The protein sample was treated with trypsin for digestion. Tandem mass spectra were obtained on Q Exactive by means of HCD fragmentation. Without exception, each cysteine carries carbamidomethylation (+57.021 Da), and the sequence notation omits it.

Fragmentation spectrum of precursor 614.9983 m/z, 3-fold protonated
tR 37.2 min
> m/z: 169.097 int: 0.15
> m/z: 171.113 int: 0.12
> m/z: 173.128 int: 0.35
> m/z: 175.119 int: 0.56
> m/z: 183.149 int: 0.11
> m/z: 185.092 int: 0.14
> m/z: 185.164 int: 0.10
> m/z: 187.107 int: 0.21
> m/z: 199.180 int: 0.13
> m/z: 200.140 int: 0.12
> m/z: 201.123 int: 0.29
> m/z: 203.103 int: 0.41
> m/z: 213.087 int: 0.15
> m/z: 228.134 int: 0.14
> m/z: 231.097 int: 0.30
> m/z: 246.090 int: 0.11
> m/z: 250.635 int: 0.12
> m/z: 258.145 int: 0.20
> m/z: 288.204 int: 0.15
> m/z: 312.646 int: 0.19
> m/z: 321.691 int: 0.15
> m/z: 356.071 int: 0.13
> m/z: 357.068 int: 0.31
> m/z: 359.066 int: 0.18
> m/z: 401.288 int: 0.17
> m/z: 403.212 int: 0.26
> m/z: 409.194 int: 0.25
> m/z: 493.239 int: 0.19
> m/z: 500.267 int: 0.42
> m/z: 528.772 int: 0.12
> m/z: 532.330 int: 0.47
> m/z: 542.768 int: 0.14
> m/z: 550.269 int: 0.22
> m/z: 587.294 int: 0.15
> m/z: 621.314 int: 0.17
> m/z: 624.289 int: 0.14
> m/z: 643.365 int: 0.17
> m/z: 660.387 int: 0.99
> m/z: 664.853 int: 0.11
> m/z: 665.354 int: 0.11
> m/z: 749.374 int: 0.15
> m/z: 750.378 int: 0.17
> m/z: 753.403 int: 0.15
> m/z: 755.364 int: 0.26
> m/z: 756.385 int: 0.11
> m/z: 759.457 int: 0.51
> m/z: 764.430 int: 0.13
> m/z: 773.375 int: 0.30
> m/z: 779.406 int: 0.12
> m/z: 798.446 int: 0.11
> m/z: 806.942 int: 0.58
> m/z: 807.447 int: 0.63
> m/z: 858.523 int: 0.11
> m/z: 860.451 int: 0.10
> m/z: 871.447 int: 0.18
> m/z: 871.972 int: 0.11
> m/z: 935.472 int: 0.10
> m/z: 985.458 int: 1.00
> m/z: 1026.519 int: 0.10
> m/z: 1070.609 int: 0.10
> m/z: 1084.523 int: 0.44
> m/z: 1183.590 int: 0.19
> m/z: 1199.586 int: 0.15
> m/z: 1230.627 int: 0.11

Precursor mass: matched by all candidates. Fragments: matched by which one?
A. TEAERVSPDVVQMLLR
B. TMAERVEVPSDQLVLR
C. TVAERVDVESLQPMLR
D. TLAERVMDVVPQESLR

Option A. Ion types: b and y; matched: 16 for A, 3 for B, 4 for C and 4 for D.

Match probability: 0.99
Annotation:
169.097: int(VS-H2O)
175.119: y1
185.092: int(SP)
187.107: int(VS)
200.140: int(VQ-CO)
203.103: a2
213.087: b2-H2O
228.134: int(VQ)
231.097: b2
288.204: y2
401.288: y3
493.239: b9++
532.330: y4
542.768: b10++
643.365: y5-NH3
660.387: y5
755.364: b7-H2O
759.457: y6
773.375: b7
798.446: y14-NH3++
806.942: y14++
807.447: y14++ iso1
858.523: y7
985.458: b9
1070.609: y9
1084.523: b10
1183.590: b11